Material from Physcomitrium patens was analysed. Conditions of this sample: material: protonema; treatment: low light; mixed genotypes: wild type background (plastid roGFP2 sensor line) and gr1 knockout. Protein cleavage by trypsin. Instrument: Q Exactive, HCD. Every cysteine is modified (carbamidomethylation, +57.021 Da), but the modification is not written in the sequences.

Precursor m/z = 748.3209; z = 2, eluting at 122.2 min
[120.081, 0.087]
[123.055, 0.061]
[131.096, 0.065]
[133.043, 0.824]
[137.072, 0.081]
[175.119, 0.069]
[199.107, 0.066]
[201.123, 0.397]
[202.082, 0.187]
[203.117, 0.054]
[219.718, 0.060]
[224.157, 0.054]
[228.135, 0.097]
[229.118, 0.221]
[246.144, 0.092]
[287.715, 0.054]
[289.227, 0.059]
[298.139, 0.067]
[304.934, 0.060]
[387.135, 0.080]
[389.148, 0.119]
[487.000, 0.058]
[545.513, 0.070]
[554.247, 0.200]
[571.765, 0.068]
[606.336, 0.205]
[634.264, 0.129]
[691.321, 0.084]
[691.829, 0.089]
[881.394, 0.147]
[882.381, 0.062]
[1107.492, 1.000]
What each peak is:
m/z 175.119: y1 +R
m/z 606.336: y6
m/z 881.394: y8 +CD
m/z 1107.492: y10 +PE
m/z 554.247: y10²⁺
m/z 634.264: y11²⁺ +C
m/z 229.118: b2 +DL
m/z 389.148: b3 +C
m/z 201.123: a2
m/z 387.135: int CPE
m/z 120.081: Imm-F
m/z 133.043: Imm-C(cam)
Peptide call: DLCPECDGAGFVR (90%)
Chemical formula: C61H94N18O22S2
Theoretical neutral mass: 1494.6231 Da
Backbone bonds with an ion: 5 of 12